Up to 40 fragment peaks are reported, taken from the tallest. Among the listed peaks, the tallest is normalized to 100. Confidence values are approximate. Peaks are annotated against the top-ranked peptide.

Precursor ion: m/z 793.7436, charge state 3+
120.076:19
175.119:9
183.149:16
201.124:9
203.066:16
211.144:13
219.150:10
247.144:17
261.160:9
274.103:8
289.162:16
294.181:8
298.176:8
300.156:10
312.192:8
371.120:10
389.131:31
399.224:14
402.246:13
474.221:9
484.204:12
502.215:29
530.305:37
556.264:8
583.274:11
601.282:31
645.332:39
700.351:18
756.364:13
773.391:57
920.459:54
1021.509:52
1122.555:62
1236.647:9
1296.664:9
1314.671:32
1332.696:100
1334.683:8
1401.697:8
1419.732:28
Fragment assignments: y1 at 175.119, y2 at 289.162, y3 at 402.246, y4 at 530.305, y5 at 645.332, y6 at 773.391, y7 at 920.459, y8 at 1021.509, y9 at 1122.555, y11 at 1332.696, y12 at 1419.732, b2 at 203.066, b3 at 274.103, b4 at 389.131, b5 at 502.215, b6 at 601.282, b7 at 700.351, y6-NH3 at 756.364, y11-H2O at 1314.671, b4-H2O at 371.120, b5-H2O at 484.204, b6-H2O at 583.274, a5 at 474.221, internal-PL-CO at 183.149, internal-LS at 201.124, internal-PL at 211.144, internal-VF-CO at 219.150, internal-VF at 247.144, internal-FL at 261.160, internal-PLT-H2O at 294.181, internal-LSP at 298.176, internal-ADL at 300.156, internal-PLT at 312.192, internal-ADLV at 399.224
Best candidate: SDADLVVFLSPLTTFQDQLNR
Confidence: 0.99
Runners-up: n/a
Error: -1.2 ppm
Explained intensity: 93%
Backbone bonds with an ion: 17 of 20
Taxon: Homo sapiens
Precursor neutral mass: 2378.209 Da
Order not fixed by the main ion series: S1-D2, F8-L9, P11-L12

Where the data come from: The study's record names Homo sapiens and Mus musculus. Digestion of the proteins employed trypsin. These spectra were measured on Q Exactive.